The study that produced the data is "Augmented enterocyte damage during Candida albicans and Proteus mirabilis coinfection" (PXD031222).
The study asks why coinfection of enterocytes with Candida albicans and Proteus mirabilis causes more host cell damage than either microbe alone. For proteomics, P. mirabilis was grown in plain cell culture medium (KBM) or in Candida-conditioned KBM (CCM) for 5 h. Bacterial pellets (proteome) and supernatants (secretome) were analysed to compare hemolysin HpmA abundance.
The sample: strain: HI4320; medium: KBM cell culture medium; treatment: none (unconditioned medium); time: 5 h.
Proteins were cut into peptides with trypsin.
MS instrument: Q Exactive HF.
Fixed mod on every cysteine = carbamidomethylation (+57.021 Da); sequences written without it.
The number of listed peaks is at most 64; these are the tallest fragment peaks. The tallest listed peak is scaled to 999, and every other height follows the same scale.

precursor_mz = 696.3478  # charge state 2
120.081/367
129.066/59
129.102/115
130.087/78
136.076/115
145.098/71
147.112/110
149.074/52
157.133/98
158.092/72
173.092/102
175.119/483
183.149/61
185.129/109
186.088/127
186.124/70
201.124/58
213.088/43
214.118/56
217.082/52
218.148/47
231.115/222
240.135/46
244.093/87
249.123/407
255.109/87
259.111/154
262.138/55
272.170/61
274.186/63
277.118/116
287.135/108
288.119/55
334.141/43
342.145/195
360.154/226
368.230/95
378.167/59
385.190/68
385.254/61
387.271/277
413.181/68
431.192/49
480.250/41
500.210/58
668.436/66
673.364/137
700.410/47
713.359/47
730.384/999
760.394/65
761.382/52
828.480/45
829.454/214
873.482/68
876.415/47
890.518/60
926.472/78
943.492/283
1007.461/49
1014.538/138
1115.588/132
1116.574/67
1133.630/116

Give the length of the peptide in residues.
Peptide length = 13 residues.

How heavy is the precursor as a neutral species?
1390.681 Da, from (m/z − 1.00728) × 2.

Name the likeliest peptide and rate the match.
EFTANVGGNDLVR 99%

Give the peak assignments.
y7 730.384 | y1 175.119 | a2 249.123 | imm F 120.081 | y9 943.492 | y3 387.271 | b3-H2O 360.154 | y8 829.454 | b2-H2O 259.111 | y10 1014.538 | y6 673.364 | y11 1115.588 | int(AN) 186.088 | b2 277.118 | int(TAN) 287.135 | int(TA) 173.092 | y9-NH3 926.472 | y1-NH3 158.092 | int(TA-CO) 145.098 | int(NV-CO) 186.124 | y2 274.186 | b3 378.167 | int(NV) 214.118 | b4-H2O 431.192 | y7-NH3 713.359

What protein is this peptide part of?
YjjI family glycine radical enzyme (PMI2509, B4EWX7, Proteus mirabilis), residues 447 to 459.

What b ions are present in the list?
b2 and b3.

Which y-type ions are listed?
y1, y2, y3, y6, y7, y8, y9, y10 and y11.